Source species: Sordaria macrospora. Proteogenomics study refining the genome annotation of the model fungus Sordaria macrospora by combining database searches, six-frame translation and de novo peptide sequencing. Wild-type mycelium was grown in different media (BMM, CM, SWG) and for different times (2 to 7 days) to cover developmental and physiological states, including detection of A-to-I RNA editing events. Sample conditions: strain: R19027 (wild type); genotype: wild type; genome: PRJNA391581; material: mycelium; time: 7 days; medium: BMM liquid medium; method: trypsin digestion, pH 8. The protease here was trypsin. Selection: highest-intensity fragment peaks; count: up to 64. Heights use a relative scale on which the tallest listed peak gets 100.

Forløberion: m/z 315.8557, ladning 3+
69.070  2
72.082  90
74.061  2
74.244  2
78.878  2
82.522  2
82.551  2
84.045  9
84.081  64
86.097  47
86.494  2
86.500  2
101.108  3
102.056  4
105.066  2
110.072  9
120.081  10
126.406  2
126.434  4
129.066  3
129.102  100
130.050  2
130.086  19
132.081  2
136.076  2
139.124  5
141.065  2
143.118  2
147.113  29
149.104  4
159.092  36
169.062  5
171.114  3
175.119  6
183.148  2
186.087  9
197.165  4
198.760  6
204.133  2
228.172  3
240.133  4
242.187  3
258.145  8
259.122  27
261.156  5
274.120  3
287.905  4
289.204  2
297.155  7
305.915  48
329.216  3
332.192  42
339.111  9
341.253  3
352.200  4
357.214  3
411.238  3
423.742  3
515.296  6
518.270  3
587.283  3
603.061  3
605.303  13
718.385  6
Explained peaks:
y1 147.113
y1^2+ 74.061
y3 332.192
y4 518.270
y5 605.303
y6 718.385
y6^3+ 240.133
y7^2+ 423.742
b2 228.172
b3 341.253
y1-H2O 129.102
y1-NH3 130.086
y2-NH3 258.145
y5-H2O 587.283
GQ internal 186.087
KL internal 242.187
SW internal 274.120
KLS internal 329.216
KLSW internal 515.296
imm(V) 72.082
imm(Q-NH3) 84.045
imm(K-NH3) 84.081
imm(L/I) 86.097
imm(K) 101.108
imm(W) 159.092
Candidate peptides:
- VKLSWGQK - 0.99
Mods: none | Observed mass: 944.545 Da